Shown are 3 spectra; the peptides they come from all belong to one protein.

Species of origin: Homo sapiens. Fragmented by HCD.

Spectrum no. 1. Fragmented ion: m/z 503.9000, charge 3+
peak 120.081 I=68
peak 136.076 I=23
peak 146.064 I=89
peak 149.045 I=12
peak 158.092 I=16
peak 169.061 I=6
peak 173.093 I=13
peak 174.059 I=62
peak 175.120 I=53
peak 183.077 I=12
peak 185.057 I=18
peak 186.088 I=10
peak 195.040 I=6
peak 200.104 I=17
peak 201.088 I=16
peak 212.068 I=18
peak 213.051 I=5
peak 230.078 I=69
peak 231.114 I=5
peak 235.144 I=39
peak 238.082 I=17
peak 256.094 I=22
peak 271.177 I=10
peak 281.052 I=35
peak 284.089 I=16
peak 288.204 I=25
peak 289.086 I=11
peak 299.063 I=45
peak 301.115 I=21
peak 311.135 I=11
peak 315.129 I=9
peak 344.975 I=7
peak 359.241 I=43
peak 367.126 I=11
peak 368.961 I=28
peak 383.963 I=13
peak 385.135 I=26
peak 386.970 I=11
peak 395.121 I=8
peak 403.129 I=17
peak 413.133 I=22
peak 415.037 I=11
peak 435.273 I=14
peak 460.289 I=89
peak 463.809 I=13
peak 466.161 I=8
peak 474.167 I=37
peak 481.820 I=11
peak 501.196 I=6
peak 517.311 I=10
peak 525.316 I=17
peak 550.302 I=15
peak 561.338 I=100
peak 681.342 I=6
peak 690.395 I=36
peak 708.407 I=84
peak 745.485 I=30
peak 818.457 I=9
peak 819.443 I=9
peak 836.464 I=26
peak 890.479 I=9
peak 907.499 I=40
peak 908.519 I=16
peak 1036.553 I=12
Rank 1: [Acetyl]-MDNAEAQFTTALR
Assignment confidence: 0.90
Fragment ions:
- y1, 175.120
- y2, 288.204
- y3, 359.241
- y4, 460.289
- y5, 561.338
- y6, 708.407
- y7, 836.464
- y8, 907.499
- y9, 1036.553
- b1, 174.059
- b2, 289.086
- b3, 403.129
- b4, 474.167
- y1-NH3, 158.092
- y2-NH3, 271.177
- y6-H2O, 690.395
- y7-H2O, 818.457
- y7-NH3, 819.443
- y8-NH3, 890.479
- a1, 146.064
- internal TA, 173.093
- internal AE-H2O, 183.077
- internal NA, 186.088
- internal AQ, 200.104
- internal AE, 201.088
- internal DN, 230.078
- internal DNA, 301.115
- internal NAE, 315.129
- Imm-F, 120.081

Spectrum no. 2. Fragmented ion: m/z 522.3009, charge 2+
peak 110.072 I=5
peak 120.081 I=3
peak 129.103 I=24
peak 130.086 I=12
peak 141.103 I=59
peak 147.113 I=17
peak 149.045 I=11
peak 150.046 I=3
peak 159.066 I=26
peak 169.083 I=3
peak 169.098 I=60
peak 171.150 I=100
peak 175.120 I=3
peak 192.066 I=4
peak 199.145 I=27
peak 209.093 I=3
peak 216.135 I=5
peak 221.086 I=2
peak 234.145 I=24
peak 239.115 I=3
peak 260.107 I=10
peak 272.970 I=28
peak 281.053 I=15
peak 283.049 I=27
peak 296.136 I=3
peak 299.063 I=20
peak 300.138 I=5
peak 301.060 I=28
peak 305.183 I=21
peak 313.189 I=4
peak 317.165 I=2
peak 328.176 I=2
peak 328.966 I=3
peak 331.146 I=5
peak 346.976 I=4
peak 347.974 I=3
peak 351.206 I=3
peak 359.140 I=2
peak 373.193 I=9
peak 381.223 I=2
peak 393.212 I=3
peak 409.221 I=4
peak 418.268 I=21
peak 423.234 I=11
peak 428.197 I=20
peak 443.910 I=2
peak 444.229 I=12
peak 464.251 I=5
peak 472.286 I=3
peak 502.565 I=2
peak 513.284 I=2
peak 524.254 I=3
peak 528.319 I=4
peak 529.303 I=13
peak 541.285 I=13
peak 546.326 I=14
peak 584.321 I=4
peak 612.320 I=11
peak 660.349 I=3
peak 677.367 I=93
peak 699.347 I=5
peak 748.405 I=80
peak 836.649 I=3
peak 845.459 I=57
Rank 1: VVPAMQLASK
Assignment confidence: 0.99
Fragment ions:
- y1, 147.113
- y2, 234.145
- y3, 305.183
- y4, 418.268
- y5, 546.326
- y6, 677.367
- y7, 748.405
- y8, 845.459
- y8++, 423.234
- b2, 199.145
- y1-H2O, 129.103
- y1-NH3, 130.086
- y2-H2O, 216.135
- y5-H2O, 528.319
- y5-NH3, 529.303
- y9-NH3++, 464.251
- a2, 171.150
- internal PA-CO, 141.103
- internal PA, 169.098
- internal MQ, 260.107
- internal PAM, 300.138
- internal QLA, 313.189
- internal AMQ, 331.146
- internal MQL, 373.193
- internal PAMQ, 428.197
- internal AMQL, 444.229
- internal PAMQL, 541.285
- internal PAMQLA, 612.320

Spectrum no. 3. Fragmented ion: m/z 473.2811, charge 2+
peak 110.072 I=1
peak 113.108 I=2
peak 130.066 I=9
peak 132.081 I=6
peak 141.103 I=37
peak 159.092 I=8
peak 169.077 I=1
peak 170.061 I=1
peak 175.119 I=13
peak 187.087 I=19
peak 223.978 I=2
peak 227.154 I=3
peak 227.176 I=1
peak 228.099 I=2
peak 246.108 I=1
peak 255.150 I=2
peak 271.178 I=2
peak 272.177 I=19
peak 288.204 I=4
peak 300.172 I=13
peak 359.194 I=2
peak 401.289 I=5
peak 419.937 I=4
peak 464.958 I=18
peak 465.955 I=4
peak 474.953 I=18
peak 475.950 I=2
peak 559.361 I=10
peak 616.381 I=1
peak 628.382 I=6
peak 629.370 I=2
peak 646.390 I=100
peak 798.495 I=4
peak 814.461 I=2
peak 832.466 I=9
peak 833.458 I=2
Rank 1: LWSSALLR
Assignment confidence: 0.99
Fragment ions:
- y1, 175.119
- y2, 288.204
- y3, 401.289
- y5, 559.361
- y6, 646.390
- y7, 832.466
- b2, 300.172
- y2-NH3, 271.178
- y6-H2O, 628.382
- y7-H2O, 814.461
- a2, 272.177
- internal LL, 227.176
- internal SSA-H2O, 228.099
- internal SSA, 246.108
- internal SSAL, 359.194
- Imm-W, 159.092

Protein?
MAU2 chromatid cohesion factor homolog (MAU2, Q9Y6X3).

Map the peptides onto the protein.
MDNAEAQFTTALR (395-407), VVPAMQLASK (522-531), LWSSALLR (539-546).

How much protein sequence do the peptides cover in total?
The coverage comes to 31 of 613 residues, or 5%.